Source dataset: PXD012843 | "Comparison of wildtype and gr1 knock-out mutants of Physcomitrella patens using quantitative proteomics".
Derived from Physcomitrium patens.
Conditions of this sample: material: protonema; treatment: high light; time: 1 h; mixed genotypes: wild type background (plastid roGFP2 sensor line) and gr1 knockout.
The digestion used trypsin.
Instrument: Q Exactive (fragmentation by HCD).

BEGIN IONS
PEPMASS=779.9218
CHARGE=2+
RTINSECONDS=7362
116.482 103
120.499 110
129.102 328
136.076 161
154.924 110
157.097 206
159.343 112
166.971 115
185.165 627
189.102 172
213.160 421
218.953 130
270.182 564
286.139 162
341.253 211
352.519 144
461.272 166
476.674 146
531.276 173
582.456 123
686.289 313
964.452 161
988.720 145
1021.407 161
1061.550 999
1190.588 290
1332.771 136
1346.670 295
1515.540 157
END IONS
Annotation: y1-H2O+ (129.102); int(GV) (157.097); a2+ (185.165); b2+ (213.160); b3+ (270.182); int(GVE) (286.139); y5+ (461.272); y11++ (531.276); y11+ (1061.550); y12+ (1190.588); y14+ (1346.670)
Possible peptides:
1) VIGVEPTESSVLSGGK [strong]
Modified residues: none; Formula: C67H115N17O25; Precursor error: +2.6 ppm; Matched intensity: 61%; Source protein: Cysteine synthase (LOC112274661, A9SEU2); Protein positions: 276-291; Precursor neutral mass: 1557.829 Da; Residues whose order the peaks leave open: V1-I2, P6-V11, L12-K16